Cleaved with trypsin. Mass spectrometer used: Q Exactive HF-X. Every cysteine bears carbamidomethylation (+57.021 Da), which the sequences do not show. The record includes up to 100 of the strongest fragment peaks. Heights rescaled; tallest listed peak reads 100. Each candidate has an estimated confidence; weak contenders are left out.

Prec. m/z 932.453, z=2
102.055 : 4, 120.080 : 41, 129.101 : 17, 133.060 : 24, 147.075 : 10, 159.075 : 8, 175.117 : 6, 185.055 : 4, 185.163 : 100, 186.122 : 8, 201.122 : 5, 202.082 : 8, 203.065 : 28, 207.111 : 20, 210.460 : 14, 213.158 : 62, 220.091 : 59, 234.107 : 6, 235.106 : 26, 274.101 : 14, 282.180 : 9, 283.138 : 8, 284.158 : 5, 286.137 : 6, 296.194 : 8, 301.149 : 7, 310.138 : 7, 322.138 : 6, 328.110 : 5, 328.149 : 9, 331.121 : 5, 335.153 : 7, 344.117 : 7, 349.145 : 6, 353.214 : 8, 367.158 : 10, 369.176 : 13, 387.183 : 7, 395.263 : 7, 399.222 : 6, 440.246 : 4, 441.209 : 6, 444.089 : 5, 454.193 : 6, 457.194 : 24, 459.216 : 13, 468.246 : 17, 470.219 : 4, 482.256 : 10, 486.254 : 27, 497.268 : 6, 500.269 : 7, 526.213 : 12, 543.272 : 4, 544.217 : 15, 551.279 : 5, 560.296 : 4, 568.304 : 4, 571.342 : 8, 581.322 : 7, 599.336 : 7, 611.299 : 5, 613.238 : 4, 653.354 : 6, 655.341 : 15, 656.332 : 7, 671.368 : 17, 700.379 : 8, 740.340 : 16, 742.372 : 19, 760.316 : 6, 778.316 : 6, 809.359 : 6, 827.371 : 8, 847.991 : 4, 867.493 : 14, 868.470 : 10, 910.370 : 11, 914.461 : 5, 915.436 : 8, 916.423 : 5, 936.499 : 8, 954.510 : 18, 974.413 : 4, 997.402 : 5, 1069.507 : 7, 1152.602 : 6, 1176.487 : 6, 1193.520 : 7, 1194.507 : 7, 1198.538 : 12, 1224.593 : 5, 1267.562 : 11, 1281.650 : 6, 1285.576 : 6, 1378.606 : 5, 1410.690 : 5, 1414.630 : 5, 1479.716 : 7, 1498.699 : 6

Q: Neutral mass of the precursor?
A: Applying (m/z − 1.00728) × 2 yields 1862.891 Da.

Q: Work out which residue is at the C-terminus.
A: Asparagine [N].

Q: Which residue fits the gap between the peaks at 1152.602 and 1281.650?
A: Between the peaks lies a gap of 129.048, matching glutamate (E), for which the residue mass is 129.043.

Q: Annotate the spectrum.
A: imm E at 102.055, imm F at 120.080, y1 at 133.060, int. SA at 159.075, a2 at 185.163, int. GK at 186.122, y2-H2O at 202.082, y2-NH3 at 203.065, int. SF-CO at 207.111, b2 at 213.158, y2 at 220.091, int. SF at 235.106, int. SAD at 274.101, b3-H2O at 282.180, int. PVS at 284.158, int. SPT at 286.137, int. DGK at 301.149, int. PTE-H2O at 310.138, int. SFS at 322.138, int. PTE at 328.149, int. SADG at 331.121, y3-H2O at 349.145, b4-H2O at 353.214, y3 at 367.158, y4 at 454.193, b5-H2O at 468.246, int. PVSPT at 482.256, b5 at 486.254, b6 at 543.272, int. PTEES at 544.217, b12-NH3++ at 568.304, int. PVSPTE at 611.299, b7-H2O at 653.354, b7 at 671.368, b9 at 867.493, y8 at 910.370, b10-H2O at 936.499, b10 at 954.510, y9 at 997.402, b12 at 1152.602, y11-NH3 at 1176.487, y11 at 1193.520, b13 at 1281.650, b14 at 1410.690, b15-H2O at 1479.716

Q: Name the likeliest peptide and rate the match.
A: LVSADGKPVSPTEESFSN [99%]

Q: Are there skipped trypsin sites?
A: None were missed.

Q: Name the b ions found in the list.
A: b2, b5, b6, b7, b9, b10, b12, b13 and b14.

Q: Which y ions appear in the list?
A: y1, y2, y3, y4, y8, y9 and y11.

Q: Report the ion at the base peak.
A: Peak at m/z 185.163, assigned a2: the first 2 residues (LV), charge 1+, minus CO.